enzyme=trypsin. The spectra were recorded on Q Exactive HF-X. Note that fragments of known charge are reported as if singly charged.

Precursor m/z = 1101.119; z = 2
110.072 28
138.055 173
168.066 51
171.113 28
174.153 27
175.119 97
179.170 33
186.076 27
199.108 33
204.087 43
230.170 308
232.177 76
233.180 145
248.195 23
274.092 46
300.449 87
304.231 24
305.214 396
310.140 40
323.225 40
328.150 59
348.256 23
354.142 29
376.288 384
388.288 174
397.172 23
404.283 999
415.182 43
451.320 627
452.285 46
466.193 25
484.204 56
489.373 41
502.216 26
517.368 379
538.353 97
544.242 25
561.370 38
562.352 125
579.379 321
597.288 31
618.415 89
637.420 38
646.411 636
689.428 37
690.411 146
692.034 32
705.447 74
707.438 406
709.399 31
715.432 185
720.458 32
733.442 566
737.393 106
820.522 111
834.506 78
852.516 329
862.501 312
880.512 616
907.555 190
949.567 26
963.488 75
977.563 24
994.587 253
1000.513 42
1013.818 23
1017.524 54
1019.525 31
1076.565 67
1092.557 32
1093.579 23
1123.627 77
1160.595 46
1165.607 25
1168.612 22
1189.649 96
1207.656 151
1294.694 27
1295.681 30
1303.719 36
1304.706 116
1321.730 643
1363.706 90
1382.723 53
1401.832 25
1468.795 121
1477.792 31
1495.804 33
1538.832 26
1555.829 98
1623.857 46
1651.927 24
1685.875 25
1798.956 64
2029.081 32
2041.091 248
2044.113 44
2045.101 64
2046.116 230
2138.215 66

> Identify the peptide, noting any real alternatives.
[+304.2071]-VLESFPTESSIQQK[+304.2071]
Match confidence: very strong, 99%

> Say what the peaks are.
y1+ 451.320
y2+ 579.379
y3+ 707.438
y4+ 820.522
y5+ 907.555
y6+ 994.587
y7+ 1123.627
y9+ 1321.730
y10+ 1468.795
y11+ 1555.829
b1+ 404.283
b2+ 517.368
b3+ 646.411
b4+ 733.442
b5+ 880.512
b6+ 977.563
b8+ 1207.656
b9+ 1294.694
y2-H2O+ 561.370
y2-NH3+ 562.352
y3-H2O+ 689.428
y3-NH3+ 690.411
y9-H2O+ 1303.719
y9-NH3+ 1304.706
b4-H2O+ 715.432
b5-H2O+ 862.501
b8-H2O+ 1189.649
b10-H2O+ 1363.706
a1+ 376.288
a2+ 489.373
a3+ 618.415
a4+ 705.447
a5+ 852.516
a6+ 949.567
int(PT-CO) 171.113
int(PT) 199.108
int(PTE-H2O) 310.140
int(PTE) 328.150
int(PTES) 415.182
int(PTESS) 502.216
intact tag 305.214

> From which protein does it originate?
Protein zyg-11 homolog B (ZYG11B, Q9C0D3), residues 547 to 560.

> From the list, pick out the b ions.
b1, b2, b3, b4, b5, b6, b8 and b9.